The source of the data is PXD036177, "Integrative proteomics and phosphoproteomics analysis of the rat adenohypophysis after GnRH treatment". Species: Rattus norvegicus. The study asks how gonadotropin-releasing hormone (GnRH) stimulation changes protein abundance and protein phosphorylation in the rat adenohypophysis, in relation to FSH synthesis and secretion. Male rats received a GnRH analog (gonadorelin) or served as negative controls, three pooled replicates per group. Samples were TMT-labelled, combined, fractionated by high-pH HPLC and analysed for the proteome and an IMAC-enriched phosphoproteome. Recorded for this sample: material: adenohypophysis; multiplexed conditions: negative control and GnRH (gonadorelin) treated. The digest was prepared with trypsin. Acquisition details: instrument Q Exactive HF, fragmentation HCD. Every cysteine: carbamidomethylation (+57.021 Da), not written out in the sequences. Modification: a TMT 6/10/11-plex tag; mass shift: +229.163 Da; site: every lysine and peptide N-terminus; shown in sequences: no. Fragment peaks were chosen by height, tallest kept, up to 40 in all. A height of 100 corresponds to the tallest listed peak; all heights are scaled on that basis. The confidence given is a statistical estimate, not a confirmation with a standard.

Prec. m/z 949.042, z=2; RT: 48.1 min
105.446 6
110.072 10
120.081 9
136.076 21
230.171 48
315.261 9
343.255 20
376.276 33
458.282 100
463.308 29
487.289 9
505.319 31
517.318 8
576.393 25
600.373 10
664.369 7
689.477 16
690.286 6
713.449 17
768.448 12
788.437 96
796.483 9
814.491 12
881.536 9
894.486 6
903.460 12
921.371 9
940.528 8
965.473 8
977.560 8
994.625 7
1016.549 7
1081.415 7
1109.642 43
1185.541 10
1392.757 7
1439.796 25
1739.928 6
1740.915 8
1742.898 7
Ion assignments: y1 = 376.276, y2 = 505.319, y5 = 788.437, y6 = 903.460, y7 = 1016.549, y11 = 1439.796, b1 = 343.255, b2 = 458.282, b5 = 768.448, b6 = 881.536, b8 = 1109.642, b11 = 1392.757, a1 = 315.261, prec-NH3 2+ = 940.528, cleaved tag = 230.171
Peptide: IDPNVLLDPADEK (confidence 0.99)
Chemical formula: C79[13C]8H143N17[15N]2O27
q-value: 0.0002
Residues whose order the peaks leave open: P3-V5, P9-D11